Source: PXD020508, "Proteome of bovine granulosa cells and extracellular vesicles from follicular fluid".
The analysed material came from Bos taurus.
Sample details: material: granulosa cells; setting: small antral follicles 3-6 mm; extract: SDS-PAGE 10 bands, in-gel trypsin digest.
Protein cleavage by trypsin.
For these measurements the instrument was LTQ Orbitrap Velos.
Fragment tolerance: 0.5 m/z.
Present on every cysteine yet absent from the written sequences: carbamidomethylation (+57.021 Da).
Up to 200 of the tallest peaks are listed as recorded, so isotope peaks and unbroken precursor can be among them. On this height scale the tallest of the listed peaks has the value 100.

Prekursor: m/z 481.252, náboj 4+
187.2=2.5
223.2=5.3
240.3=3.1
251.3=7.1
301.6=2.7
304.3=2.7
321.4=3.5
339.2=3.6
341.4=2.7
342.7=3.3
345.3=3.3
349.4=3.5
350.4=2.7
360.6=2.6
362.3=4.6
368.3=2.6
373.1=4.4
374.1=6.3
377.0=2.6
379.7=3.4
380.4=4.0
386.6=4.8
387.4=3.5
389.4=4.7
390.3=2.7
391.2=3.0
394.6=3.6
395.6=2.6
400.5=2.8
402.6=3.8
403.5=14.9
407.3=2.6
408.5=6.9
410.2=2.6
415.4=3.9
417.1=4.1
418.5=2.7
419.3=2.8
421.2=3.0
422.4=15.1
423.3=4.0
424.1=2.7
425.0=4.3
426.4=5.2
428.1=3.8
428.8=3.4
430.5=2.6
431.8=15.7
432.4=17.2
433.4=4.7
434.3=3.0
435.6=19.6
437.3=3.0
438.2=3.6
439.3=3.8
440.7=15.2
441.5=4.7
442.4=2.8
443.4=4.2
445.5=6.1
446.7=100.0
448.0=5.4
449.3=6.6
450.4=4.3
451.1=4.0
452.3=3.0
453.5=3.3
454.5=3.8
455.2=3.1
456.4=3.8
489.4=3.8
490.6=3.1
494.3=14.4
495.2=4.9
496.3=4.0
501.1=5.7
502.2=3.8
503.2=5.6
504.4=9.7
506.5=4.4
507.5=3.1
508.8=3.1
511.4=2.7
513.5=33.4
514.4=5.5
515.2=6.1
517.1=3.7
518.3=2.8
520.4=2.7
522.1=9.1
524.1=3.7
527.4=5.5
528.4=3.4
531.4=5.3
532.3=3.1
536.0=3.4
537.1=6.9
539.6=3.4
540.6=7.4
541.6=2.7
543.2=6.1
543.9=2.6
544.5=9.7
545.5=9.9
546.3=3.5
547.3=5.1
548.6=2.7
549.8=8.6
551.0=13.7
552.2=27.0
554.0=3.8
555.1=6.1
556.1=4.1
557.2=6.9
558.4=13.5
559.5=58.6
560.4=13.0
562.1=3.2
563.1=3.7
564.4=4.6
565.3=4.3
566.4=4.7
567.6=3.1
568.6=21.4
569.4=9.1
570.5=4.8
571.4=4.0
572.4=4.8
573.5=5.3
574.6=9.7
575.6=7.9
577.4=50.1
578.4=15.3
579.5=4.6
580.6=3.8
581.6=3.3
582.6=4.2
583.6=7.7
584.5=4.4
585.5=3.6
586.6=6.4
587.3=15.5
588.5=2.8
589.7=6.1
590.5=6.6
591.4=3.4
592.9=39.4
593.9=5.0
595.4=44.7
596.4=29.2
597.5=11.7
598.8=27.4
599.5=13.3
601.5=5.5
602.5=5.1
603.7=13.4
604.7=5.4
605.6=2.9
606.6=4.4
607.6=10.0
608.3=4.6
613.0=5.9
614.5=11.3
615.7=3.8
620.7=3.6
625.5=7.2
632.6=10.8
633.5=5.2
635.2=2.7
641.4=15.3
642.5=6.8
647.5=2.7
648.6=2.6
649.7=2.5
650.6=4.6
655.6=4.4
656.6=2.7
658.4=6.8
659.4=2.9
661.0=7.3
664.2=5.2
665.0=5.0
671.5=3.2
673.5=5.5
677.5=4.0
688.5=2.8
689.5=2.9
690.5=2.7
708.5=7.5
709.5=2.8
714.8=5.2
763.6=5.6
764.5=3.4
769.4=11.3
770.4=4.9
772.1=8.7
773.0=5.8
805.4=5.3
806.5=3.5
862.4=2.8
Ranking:
1. HIENFQKYGPIYREK (near certain, 99%)
Elemental formula: C89H132N24O24 | Backbone bonds with an ion: 9 of 14 | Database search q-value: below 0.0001 | Observed mass: 1920.979 Da
Fragment matches:
403.5,y6++
431.8,y7++
432.4,y3
433.4,y3 isotope
494.3,b4
495.2,b4 isotope
513.5,y8++
559.5,b9++
577.4,y9++
592.9,b14+++
595.4,y4
641.4,b5 or y10++
769.4,b6
770.4,b6 isotope
772.1,y12++